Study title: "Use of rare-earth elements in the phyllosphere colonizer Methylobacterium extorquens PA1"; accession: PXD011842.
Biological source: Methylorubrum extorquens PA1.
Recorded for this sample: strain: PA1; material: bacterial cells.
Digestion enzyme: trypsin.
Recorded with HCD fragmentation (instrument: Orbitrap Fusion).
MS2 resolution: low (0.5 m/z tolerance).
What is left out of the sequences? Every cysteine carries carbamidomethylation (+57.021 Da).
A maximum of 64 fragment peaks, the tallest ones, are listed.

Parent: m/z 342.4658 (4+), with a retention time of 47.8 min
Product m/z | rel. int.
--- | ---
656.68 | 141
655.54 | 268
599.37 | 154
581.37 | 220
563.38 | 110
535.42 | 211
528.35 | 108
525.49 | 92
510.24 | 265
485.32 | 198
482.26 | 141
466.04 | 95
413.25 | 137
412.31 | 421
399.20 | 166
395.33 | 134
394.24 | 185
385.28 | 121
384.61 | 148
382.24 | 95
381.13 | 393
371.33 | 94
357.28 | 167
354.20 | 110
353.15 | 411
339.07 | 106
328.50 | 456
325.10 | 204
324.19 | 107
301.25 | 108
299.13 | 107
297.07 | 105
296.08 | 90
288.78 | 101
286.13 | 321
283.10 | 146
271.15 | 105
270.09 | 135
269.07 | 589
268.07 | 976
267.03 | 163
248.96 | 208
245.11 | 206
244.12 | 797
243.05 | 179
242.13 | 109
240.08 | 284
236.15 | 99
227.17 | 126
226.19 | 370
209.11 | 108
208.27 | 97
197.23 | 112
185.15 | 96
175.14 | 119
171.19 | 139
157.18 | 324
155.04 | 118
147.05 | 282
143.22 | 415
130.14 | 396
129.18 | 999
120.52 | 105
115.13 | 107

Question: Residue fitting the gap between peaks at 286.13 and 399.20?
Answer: For a gap of 113.07, the match is leucine or isoleucine (L/I), with residue mass 113.08.

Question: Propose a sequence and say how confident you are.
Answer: ERLEALGLKLPK
Probability correct: 99%
Other contenders: none in contention

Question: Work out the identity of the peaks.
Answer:
244.12  y2
328.50  y6^2+
226.19  y2-H2O
286.13  b2
147.05  y1
510.24  b4-H2O
581.37  y5-NH3 or b5-H2O
485.32  y4
357.28  y3
399.20  b3
599.37  b5

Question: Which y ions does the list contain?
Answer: y1, y2, y3, y4 and y6.

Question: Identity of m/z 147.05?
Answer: Peak m/z 147.05 -> y1: the last residue (K), charge 1+.